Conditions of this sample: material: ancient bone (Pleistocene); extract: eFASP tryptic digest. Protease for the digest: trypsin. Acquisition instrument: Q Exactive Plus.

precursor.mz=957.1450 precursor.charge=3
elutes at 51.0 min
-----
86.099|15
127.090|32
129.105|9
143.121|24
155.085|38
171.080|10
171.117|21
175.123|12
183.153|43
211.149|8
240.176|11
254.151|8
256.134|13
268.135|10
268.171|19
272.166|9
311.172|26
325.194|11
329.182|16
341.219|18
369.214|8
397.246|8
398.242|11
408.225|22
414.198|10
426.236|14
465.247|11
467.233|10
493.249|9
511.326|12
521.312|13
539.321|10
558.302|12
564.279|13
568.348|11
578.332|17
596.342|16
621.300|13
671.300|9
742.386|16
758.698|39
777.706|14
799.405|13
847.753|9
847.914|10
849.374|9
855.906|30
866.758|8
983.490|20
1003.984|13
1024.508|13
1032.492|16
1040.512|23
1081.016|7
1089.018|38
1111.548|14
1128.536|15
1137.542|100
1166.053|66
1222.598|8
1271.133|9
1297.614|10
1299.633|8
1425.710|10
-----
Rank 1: GLTGPIGPP(+15.99)GPAGAP(+15.99)GDKGEAGPSGP(+15.99)AGPTGAR [70%]
Precursor neutral mass: 2868.413 Da
Ion assignments: b3-H2O at 254.15, b4-H2O at 311.17, b4 at 329.18, internal-LTGP at 369.21, a5 at 398.24, b5-H2O at 408.23, internal-P(+15.99)GDK at 414.20, b5 at 426.24, a6 at 511.33, b6-H2O at 521.31, b6 at 539.32, y6 at 558.30, a7 at 568.35, b7-H2O at 578.33, b7 at 596.34, y8 at 742.39, y9 at 799.41, y19^2 at 855.91, y30^3 at 866.76, y11 at 983.49, y23^2 at 1003.98, y24^2 at 1032.49, y12 at 1040.51, y25^2 at 1089.02, y13 at 1111.55, y26-H2O^2 at 1128.54, y26^2 at 1137.54, y27^2 at 1166.05, y28^2 at 1222.60, y29^2 at 1271.13, y15 at 1297.61, y30^2 at 1299.63, y16 at 1425.71